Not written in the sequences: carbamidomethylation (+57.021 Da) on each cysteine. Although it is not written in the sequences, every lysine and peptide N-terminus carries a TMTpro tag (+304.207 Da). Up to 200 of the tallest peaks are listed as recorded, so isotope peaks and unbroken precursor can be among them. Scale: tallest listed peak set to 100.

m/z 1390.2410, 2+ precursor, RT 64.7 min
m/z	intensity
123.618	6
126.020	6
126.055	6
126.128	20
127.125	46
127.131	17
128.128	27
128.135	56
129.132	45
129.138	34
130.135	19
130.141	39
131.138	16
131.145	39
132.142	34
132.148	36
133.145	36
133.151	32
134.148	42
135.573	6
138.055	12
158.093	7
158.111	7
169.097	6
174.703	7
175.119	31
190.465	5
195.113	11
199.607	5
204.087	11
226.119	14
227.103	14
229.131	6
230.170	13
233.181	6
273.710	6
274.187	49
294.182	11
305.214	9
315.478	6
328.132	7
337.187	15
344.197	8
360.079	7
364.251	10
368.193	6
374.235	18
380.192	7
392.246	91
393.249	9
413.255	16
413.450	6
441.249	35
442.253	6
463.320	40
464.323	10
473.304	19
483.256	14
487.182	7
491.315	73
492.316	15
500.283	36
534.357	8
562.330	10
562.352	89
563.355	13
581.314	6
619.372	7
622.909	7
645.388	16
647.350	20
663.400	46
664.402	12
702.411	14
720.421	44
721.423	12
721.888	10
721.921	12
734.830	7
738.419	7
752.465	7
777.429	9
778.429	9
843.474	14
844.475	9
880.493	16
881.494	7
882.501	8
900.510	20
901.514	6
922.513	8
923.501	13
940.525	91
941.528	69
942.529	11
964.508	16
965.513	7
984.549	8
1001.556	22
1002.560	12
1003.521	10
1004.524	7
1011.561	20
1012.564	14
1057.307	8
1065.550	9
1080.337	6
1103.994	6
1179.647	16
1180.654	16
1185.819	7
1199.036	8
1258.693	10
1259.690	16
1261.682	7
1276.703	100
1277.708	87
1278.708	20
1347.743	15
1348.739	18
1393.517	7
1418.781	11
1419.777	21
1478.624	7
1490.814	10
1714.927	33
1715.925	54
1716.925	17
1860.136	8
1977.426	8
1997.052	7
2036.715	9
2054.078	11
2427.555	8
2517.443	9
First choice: SVATGPM(ox)TPQAAAPPAAPPVFPEVR (firm, 99%)
Chemical formula: C119[13C]7H200N30[15N]2O36S; Theoretical neutral mass: 2778.4699 Da; Error: -0.9 ppm; Backbone bonds with an ion: 18 of 24; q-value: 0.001; Source protein: G protein-regulated inducer of neurite outgrowth 1 (Gprin1, A0A8I6AJM0); Position in protein: 772-796; Organism: Rattus norvegicus; Order taken from the database: P6-M7, P9-A11, P15-A16, P19-V20, P22-E23
Assigned peaks:
| m/z | ion |
|---|---|
| 1276.703 | y12 |
| 392.246 | b1 |
| 940.525 | y8 |
| 562.352 | b3 |
| 1277.708 | y12 M+1 |
| 491.315 | b2 |
| 941.528 | y8 M+1 |
| 128.135 | reporter |
| 1715.925 | y17 M+1 |
| 274.187 | y2 |
| 663.400 | b4 |
| 127.125 | reporter |
| 129.132 | reporter |
| 720.421 | b5 |
| 134.148 | reporter |
| 463.320 | a2 |
| 130.141 | reporter |
| 131.145 | reporter |
| 133.145 | reporter |
| 132.148 | reporter |
| 500.283 | y4 |
| 441.249 | internal PPVF |
| 132.142 | reporter |
| 129.138 | reporter |
| 1714.927 | y17 |
| 133.151 | reporter |
| 175.119 | y1 |
| 128.128 | reporter |
| 1001.556 | b8-64 |
| 1011.561 | y9 |
| 900.510 | b7-64 |
| 647.350 | y5 |
| 126.128 | reporter |
| 1278.708 | y12 M+2 |
| 130.135 | reporter |
| 473.304 | b2-18 |
| 1348.739 | y13 M+1 |
| 127.131 | reporter |
| 1716.925 | y17 M+2 |
| 131.138 | reporter |
| 1179.647 | y11 |
| 645.388 | b4-18 |
| 964.508 | b7 |
| 1180.654 | y11 M+1 |
| 337.187 | internal AAPP |
| 492.316 | b2 M+1 |
| 1347.743 | y13 |
| 227.103 | internal PE |
| 843.474 | y7 |
| 226.119 | internal PQ |
| 483.256 | y4-17 |
| 1012.564 | y9 M+1 |
| 702.411 | b5-18 |
| 563.355 | b3 M+1 |
| 923.501 | y8-17 |
| 664.402 | b4 M+1 |
| 1002.560 | b8-64 M+1 |
| 721.423 | b5 M+1 |
| 195.113 | internal PP |
| 294.182 | internal PPV |
| 942.529 | y8 M+2 |
| 1418.781 | y14 |
| 1258.693 | y12-18 |
| 464.323 | a2 M+1 |
| 364.251 | a1 |
| 305.214 | whole tag |
| 844.475 | y7 M+1 |
| 1065.550 | b8 |
| 393.249 | b1 M+1 |
| 922.513 | y8-18 |
| 534.357 | a3 |
| 344.197 | internal PVF |
| 965.513 | b7 M+1 |
| 158.093 | y1-17 |
| 901.514 | b7-64 M+1 |
| 368.193 | internal PQAA |
| 442.253 | internal PPVF M+1 |
| 169.097 | internal AP |

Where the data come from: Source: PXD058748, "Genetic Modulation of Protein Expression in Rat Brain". Taxon: Rattus norvegicus. Sample conditions: material: whole brain. Enzyme used for proteolysis: trypsin. The mass spectrometer used was Orbitrap Fusion, with HCD as the fragmentation method.